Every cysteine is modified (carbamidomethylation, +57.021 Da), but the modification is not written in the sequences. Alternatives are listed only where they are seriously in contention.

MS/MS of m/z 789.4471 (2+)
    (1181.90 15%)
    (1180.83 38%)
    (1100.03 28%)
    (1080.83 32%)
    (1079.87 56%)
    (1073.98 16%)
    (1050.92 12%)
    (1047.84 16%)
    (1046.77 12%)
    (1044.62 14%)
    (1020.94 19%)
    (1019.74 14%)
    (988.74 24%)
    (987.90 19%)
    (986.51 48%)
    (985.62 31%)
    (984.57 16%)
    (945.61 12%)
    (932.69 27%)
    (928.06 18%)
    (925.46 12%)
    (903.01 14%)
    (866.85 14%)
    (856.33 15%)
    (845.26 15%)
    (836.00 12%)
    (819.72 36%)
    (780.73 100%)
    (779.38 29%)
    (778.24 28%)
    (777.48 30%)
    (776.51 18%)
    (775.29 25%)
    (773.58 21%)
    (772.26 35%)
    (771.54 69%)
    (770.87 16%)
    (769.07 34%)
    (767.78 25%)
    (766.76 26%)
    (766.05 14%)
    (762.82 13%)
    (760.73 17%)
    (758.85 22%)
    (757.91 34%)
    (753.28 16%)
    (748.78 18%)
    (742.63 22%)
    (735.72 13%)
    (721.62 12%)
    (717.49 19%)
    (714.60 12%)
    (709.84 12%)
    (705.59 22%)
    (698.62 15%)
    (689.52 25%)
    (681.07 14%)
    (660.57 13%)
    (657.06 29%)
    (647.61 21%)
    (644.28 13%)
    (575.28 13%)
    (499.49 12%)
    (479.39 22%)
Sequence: VNALTFINLISASSK, probability 0.99
Mods: none | Chemical formula: C71H120N18O22 | Precursor mass error: -1.8 ppm | Intensity explained: 31% | Backbone bonds with an ion: 8 of 14 | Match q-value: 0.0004
Interpreted peaks: 479.39 [y5]; 499.49 [b5]; 647.61 [y12(2+)]; 705.59 [y7]; 742.63 [b7-17]; 780.73 [precursor-18(2+)]; 819.72 [y8]; 932.69 [y9]; 986.51 [b9]; 1079.87 [y10]; 1080.83 [y10 isotope]; 1180.83 [y11]; 1181.90 [y11 isotope]

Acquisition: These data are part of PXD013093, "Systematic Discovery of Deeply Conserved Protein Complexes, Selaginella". Taxonomy: Selaginella moellendorffii. Sample conditions: run type: fraction series; material: green tissue; extract: native protein extract, size exclusion chromatography; fraction: SEC fraction 30. Proteins were proteolysed with trypsin. Data acquired on Orbitrap Fusion Lumos. MS2 resolution: low (0.5 m/z tolerance).